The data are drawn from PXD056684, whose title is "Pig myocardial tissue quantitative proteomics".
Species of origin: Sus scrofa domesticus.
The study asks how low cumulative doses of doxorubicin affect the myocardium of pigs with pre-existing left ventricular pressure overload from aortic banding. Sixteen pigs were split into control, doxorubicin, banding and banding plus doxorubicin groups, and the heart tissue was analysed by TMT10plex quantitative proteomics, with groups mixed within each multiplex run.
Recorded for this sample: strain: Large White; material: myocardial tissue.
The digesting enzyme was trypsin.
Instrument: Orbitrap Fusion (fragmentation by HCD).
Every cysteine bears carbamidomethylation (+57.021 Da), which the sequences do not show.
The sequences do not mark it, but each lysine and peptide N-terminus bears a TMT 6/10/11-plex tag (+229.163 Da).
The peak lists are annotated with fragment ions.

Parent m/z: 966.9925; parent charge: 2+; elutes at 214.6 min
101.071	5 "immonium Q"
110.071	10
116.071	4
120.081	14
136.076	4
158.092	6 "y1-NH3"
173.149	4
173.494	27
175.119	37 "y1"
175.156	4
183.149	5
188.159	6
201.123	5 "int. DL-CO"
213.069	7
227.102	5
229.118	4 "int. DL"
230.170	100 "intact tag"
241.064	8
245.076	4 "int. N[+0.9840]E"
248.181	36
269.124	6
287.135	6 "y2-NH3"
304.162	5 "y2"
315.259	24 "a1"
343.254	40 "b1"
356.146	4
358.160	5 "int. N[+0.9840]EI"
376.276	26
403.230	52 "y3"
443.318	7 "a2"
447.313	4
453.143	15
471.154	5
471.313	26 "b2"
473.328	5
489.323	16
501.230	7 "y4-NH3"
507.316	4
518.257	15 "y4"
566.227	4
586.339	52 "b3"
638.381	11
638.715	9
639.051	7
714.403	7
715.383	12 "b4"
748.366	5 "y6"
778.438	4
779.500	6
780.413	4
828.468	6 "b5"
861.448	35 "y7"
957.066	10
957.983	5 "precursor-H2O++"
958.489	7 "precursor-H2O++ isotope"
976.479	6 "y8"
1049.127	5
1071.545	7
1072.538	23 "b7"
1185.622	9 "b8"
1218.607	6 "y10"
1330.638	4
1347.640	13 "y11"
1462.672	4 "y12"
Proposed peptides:
* LQN[+0.9840]EIEDLMVDVER [confident]
PTMs: deamidation on N3 | Calculated mass: 1931.9713 Da | Error: -0.4 ppm | Share of listed intensity explained: 64% | Bonds covered: 12 of 13 | Order not fixed by the main ion series: M9-V10